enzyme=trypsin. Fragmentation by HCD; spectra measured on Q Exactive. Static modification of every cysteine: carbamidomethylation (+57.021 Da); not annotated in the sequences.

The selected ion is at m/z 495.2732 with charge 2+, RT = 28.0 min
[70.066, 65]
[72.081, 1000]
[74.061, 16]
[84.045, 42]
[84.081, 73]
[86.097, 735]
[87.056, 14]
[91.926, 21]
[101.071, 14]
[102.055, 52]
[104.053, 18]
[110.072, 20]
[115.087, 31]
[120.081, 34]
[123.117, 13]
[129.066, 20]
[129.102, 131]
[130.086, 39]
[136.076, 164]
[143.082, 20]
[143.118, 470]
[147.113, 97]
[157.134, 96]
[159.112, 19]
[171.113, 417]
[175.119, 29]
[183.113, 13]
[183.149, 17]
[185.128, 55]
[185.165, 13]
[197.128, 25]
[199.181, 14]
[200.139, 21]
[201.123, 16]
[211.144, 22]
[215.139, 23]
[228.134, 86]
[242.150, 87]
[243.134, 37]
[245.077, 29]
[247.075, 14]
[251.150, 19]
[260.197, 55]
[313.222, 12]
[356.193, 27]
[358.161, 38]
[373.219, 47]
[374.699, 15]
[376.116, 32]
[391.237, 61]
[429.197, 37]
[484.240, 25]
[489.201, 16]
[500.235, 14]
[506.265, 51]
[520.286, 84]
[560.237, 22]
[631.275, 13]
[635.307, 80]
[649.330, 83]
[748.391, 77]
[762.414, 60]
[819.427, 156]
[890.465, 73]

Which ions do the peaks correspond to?
Imm-V at 72.081 | Imm-E-H2O at 84.045 | Imm-K-NH3 at 84.081 | Imm-L/I at 86.097 | Imm-E at 102.055 | Imm-M at 104.053 | int. AA-CO at 115.087 | y_1-H2O at 129.102 | y_1-NH3 at 130.086 | int. AA at 143.082 | a_2 at 143.118 | y_1 at 147.113 | int. AL-CO at 157.134 | b_2 at 171.113 | int. AL at 185.128 | int. LE-CO at 215.139 | b_3 at 242.150 | int. LE at 243.134 | int. ED at 245.077 | int. DM at 247.075 | y_2 at 260.197 | int. LED at 358.161 | y_6++ at 374.699 | int. EDM at 376.116 | y_3 at 391.237 | int. ALED at 429.197 | int. LEDM at 489.201 | y_4 at 506.265 | y_5 at 635.307 | y_6 at 748.391 | y_7 at 819.427 | y_8 at 890.465

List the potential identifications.
VAALEDMLK
Probability correct: 99%

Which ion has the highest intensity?
m/z 72.081 is Imm-V: the immonium ion of valine.